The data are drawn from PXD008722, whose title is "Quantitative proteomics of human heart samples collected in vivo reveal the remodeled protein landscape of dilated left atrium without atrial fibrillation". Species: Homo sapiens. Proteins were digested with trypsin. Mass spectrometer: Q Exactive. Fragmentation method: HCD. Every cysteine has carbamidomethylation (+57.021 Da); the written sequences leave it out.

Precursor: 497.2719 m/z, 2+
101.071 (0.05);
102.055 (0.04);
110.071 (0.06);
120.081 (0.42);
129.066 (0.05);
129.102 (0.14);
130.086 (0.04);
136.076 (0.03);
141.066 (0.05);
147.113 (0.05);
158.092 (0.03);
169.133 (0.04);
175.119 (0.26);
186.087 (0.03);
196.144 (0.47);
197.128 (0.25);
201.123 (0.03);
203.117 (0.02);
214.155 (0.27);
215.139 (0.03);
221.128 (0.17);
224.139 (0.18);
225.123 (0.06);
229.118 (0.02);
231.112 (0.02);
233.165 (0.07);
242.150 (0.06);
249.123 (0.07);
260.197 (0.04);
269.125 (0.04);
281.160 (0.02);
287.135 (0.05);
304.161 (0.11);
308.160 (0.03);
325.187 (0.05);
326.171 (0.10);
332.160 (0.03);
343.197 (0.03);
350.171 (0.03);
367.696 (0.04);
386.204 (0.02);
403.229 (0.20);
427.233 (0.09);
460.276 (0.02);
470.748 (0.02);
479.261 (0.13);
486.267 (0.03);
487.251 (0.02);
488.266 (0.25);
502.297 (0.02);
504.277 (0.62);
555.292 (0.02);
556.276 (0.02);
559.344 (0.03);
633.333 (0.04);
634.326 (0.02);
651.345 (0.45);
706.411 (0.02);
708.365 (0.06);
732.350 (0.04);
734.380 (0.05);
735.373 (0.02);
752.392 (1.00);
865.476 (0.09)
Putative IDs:
1. QLTFTVER | 99%
Theoretical neutral mass: 992.5291 Da
Precursor error: +0.2 ppm
Bonds covered: 7 of 7
Protein match: Titin (TTN, Q8WZ42)
Order taken from the database: none
Interpreted peaks:
101.071 (0.05) "a1";
102.055 (0.04) "Imm-E";
110.071 (0.06) "?";
120.081 (0.42) "Imm-F";
129.066 (0.05) "?";
129.102 (0.14) "?";
130.086 (0.04) "?";
136.076 (0.03) "?";
141.066 (0.05) "?";
147.113 (0.05) "?";
158.092 (0.03) "y1-NH3";
169.133 (0.04) "?";
175.119 (0.26) "y1";
186.087 (0.03) "?";
196.144 (0.47) "?";
197.128 (0.25) "LT-H2O internal";
201.123 (0.03) "TV internal";
203.117 (0.02) "?";
214.155 (0.27) "a2";
215.139 (0.03) "LT internal";
221.128 (0.17) "TF-CO internal";
224.139 (0.18) "b2-H2O";
225.123 (0.06) "b2-NH3";
229.118 (0.02) "VE internal";
231.112 (0.02) "TF-H2O internal";
233.165 (0.07) "?";
242.150 (0.06) "b2";
249.123 (0.07) "TF internal";
260.197 (0.04) "?";
269.125 (0.04) "?";
281.160 (0.02) "?";
287.135 (0.05) "y2-NH3";
304.161 (0.11) "y2";
308.160 (0.03) "?";
325.187 (0.05) "b3-H2O";
326.171 (0.10) "?";
332.160 (0.03) "TFT-H2O internal";
343.197 (0.03) "b3";
350.171 (0.03) "TFT internal";
367.696 (0.04) "y6-H2O(2+)";
386.204 (0.02) "y3-NH3";
403.229 (0.20) "y3";
427.233 (0.09) "?";
460.276 (0.02) "?";
470.748 (0.02) "?";
479.261 (0.13) "?";
486.267 (0.03) "y4-H2O";
487.251 (0.02) "y4-NH3";
488.266 (0.25) "precursor-H2O(2+)";
502.297 (0.02) "?";
504.277 (0.62) "y4";
555.292 (0.02) "?";
556.276 (0.02) "?";
559.344 (0.03) "?";
633.333 (0.04) "y5-H2O";
634.326 (0.02) "?";
651.345 (0.45) "y5";
706.411 (0.02) "?";
708.365 (0.06) "?";
732.350 (0.04) "?";
734.380 (0.05) "y6-H2O";
735.373 (0.02) "y6-NH3";
752.392 (1.00) "y6";
865.476 (0.09) "y7"